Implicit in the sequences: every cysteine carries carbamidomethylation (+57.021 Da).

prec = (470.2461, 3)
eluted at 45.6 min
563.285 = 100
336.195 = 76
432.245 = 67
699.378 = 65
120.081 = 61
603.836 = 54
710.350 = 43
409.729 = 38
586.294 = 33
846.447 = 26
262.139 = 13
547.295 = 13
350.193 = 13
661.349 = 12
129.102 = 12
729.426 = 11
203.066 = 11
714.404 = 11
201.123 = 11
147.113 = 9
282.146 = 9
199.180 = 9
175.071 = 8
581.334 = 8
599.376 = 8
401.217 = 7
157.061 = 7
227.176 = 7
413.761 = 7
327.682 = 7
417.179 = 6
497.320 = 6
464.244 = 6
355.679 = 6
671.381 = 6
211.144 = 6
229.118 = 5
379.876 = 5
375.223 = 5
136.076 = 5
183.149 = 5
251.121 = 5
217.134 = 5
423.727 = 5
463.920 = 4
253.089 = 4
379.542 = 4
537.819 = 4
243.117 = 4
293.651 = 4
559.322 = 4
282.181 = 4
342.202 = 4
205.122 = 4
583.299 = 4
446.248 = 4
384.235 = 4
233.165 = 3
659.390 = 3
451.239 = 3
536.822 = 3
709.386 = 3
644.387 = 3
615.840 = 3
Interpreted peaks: 120.081 -> imm(F); 129.102 -> y1-H2O; 147.113 -> y1; 175.071 -> a2; 201.123 -> internal DI-CO; 203.066 -> b2; 229.118 -> internal DI; 262.139 -> y2; 282.146 -> y5^2; 293.651 -> b5^2; 350.193 -> b6^2; 355.679 -> y6^2; 375.223 -> y3; 384.235 -> internal IRN; 417.179 -> internal MGLD; 423.727 -> b7^2; 432.245 -> y4; 464.244 -> precursor-H2O^3; 497.320 -> internal IRNI; 547.295 -> y9^2; 563.285 -> y5; 586.294 -> b5; 603.836 -> y10^2; 661.349 -> y11^2; 671.381 -> a6; 699.378 -> b6; 710.350 -> y6; 846.447 -> b7
Candidate peptides:
#1 SDIRNIFMGLDK: 99%
Chemical formula: C61H101N17O19S
Theoretical neutral mass: 1407.7180 Da
Neutral mass: 1407.716 Da
Residues whose order the peaks leave open: R4-N5

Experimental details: Acquired with HCD fragmentation. Sample: chemically synthesised peptides.